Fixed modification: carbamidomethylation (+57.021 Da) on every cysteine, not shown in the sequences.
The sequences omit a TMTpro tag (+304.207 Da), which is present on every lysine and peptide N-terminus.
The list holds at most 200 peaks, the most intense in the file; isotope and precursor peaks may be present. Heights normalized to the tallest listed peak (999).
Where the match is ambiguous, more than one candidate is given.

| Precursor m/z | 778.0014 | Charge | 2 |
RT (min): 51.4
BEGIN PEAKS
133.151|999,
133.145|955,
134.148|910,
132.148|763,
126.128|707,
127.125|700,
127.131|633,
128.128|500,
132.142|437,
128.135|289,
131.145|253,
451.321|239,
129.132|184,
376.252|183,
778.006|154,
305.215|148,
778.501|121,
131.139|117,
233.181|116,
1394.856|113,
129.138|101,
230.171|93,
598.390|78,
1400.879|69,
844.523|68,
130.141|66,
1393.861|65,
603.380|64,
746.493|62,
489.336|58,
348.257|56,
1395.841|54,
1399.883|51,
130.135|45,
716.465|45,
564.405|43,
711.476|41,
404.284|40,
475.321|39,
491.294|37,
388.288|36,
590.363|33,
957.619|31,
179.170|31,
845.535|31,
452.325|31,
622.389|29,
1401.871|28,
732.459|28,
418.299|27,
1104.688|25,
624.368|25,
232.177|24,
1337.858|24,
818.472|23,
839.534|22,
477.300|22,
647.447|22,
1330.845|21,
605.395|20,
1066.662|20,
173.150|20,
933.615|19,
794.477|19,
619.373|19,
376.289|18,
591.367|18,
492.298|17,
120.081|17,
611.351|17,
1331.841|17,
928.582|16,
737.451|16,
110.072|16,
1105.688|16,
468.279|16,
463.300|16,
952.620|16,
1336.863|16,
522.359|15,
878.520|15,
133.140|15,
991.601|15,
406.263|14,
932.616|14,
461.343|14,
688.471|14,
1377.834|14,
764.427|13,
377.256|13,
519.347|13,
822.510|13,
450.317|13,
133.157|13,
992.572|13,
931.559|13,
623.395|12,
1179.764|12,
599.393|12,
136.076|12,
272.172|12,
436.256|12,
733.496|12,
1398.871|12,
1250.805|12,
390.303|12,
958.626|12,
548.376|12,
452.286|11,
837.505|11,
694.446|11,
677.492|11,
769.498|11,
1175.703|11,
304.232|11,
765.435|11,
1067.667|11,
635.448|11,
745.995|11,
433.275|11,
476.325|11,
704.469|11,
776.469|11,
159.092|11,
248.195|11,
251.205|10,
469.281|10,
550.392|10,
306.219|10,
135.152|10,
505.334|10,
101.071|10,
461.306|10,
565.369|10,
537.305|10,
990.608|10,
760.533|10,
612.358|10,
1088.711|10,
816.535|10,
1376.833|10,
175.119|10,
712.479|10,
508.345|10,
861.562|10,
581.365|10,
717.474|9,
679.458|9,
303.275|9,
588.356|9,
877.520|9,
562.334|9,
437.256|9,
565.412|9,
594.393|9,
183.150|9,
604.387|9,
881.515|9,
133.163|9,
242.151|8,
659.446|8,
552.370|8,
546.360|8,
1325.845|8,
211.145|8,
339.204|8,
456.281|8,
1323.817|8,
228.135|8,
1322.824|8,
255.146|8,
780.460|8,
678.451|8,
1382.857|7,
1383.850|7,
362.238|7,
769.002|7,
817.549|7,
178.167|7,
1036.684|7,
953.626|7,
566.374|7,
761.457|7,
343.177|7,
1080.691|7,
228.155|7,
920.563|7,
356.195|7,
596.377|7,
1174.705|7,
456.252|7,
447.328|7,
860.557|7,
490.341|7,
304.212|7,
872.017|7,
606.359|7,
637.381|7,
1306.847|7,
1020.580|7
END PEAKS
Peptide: AINLQLFK
Reliability: confident
Competing matches: none
Elemental formula: C61[13C]14H125N13[15N]4O17; Calculated mass: 1553.9790 Da; Mass error: +5.9 ppm; Matched intensity: 77%; Bond coverage: 7 of 7; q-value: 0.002; Specificity: one end was not made by the enzyme; Stretches of unproven order: none
Assigned peaks:
y1 451.321
y2 598.390
y3 711.476
y4 839.534
y5 952.620
y6 1066.662
b1 376.252
b2 489.336
b3 603.380
b4 716.465
b5 844.523
b6 957.619
b7 1104.688
y2-NH3 581.365
y3-NH3 694.446
y4-NH3 822.510
a1 348.257
a2 461.343
a4 688.471
precursor-H2O²⁺ 769.002
int(NLQ) 356.195
int(INLQ) 469.281
imm. Q 101.071
imm. F 120.081
cleaved tag 305.215
reporter 126.128
reporter 127.125
reporter 127.131
reporter 128.128
reporter 128.135
reporter 129.132
reporter 129.138
reporter 130.135
reporter 130.141
reporter 131.139
reporter 131.145
reporter 132.142
reporter 132.148
reporter 133.140
reporter 133.145
reporter 133.151
reporter 133.157
reporter 134.148
reporter 135.152
cleaved tag 13C 306.219
b1 13C 377.256
y1 13C 452.325
b2 13C 490.341
y2 13C 599.393
b3 13C 604.387
y3 13C 712.479
b4 13C 717.474
precursor-H2O²⁺ 13C 769.498
y5 13C 953.626
b6 13C 958.626
y6 13C 1067.667
b7 13C 1105.688

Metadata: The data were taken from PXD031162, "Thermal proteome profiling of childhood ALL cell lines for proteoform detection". Sample organism: Homo sapiens. Experimental condition: material: cells; health: childhood B cell precursor acute lymphoblastic leukemia; extract: soluble protein after heat treatment; fraction: 56. Enzyme used for proteolysis: trypsin. Setup: Q Exactive HF, HCD.